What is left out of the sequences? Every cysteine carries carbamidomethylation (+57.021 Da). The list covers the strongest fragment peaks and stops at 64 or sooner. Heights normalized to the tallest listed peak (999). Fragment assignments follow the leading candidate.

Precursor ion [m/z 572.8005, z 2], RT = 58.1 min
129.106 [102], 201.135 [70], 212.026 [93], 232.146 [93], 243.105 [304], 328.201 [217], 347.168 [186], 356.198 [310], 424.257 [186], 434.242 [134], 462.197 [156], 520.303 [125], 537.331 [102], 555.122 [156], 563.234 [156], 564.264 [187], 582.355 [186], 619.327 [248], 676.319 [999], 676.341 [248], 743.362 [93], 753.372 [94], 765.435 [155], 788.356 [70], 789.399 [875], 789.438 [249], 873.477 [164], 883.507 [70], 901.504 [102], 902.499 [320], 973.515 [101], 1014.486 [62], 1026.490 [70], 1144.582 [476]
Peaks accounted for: 347.17 [y3 +DGR] | 462.20 [y4 +D] | 563.23 [y5 +T] | 676.32 [y6 +L] | 789.40 [y7 +L] | 902.50 [y8 +I] | 243.11 [b3 +GAN] | 356.20 [b4 +I] | 582.36 [b6 +LL] | 1144.58 [prec]
Suggested sequence: GANILLTDDGR
ID confidence: high
Molecular formula: C47H81N15O18; Calculated mass: 1143.5884 Da; Share of listed intensity explained: 55%; Cleavages seen: 6 of 10; From protein: Mitogen-activated protein kinase kinase kinase kinase (D915_005841, A0A4E0R4Z6); Location: 146-156; Protein's organism: Fasciola hepatica; Precursor neutral mass: 1143.586 Da; Order taken from the database: G1-N3, D9-R11

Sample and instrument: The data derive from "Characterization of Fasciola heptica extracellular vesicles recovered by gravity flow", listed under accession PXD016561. Sample: Fasciola hepatica. Sample details: material: extracellular vesicles from excretory-secretory products; time: adult stage, 5 h culture; extract: gravity flow dialysis isolation. Proteolysis: trypsin.